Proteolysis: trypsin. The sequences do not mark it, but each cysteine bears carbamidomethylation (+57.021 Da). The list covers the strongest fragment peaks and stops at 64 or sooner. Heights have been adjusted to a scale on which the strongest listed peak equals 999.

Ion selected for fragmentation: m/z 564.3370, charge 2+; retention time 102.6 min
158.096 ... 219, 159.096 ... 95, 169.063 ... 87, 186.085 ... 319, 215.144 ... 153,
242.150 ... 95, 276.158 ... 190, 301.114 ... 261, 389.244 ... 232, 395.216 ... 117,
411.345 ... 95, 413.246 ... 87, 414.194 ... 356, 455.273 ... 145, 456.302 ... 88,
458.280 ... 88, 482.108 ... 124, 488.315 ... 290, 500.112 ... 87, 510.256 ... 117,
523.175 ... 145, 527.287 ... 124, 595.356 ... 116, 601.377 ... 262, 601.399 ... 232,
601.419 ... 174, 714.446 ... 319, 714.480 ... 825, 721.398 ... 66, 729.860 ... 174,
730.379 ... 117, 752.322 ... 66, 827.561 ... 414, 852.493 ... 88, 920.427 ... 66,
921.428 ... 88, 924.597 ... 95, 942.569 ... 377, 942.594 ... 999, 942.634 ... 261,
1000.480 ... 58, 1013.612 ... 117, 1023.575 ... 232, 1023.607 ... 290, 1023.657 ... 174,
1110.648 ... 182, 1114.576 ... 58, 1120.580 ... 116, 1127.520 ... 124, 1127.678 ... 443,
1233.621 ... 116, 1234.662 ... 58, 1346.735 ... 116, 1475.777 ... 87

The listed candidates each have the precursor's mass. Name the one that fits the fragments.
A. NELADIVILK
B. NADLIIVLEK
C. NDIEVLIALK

B

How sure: 99%
Explained peaks: 158.096 [a(2)], 169.063 [b(2)-NH3], 186.085 [b(2)], 276.158 [y(2)], 301.114 [b(3)], 389.244 [y(3)], 414.194 [b(4)], 488.315 [y(4)], 510.256 [b(5)-NH3], 527.287 [b(5)], 601.399 [y(5)], 714.480 [y(6)], 827.561 [y(7)], 924.597 [y(8)-H2O], 942.594 [y(8)], 1013.612 [y(9)], 1127.678 [prec]